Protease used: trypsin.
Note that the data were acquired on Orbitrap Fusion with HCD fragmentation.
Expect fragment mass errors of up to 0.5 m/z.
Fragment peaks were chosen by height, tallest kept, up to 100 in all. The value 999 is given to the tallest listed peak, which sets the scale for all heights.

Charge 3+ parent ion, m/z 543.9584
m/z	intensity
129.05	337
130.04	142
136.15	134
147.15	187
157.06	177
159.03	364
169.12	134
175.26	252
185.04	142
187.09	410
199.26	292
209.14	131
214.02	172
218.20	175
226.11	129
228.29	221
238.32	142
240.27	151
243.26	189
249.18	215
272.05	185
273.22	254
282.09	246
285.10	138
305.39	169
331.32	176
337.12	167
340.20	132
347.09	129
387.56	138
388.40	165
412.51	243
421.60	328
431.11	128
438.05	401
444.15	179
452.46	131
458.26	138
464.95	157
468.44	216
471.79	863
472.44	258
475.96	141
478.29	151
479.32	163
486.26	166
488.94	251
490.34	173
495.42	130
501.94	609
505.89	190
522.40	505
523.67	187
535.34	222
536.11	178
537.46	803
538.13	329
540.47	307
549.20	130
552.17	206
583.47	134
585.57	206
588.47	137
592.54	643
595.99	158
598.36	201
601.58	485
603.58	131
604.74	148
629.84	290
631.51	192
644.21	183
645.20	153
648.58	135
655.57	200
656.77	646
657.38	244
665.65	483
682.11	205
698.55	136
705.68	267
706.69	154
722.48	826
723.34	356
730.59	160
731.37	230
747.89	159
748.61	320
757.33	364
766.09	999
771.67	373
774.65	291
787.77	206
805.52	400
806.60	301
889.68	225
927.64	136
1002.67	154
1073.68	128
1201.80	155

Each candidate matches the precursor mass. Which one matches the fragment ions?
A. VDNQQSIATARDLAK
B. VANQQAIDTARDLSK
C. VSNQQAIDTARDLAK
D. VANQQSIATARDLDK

C, sequence VSNQQAIDTARDLAK.

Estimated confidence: firm, 99%
Peak annotations: y(1)-H2O (129.05) | y(1) (147.15) | a(2) (159.03) | b(2)-H2O (169.12) | b(2) (187.09) | y(2) (218.20) | a(3) (273.22) | y(3) (331.32) | b(9)^2+ (479.32) | y(9)^2+ (501.94) | y(10)^2+ (537.46) | p-H2O^3+ (538.13) | y(11)^2+ (601.58) | y(12)^2+ (665.65) | y(13)^2+ (722.48) | y(14)^2+ (766.09) | y(9) (1002.67) | y(10) (1073.68) | y(11) (1201.80)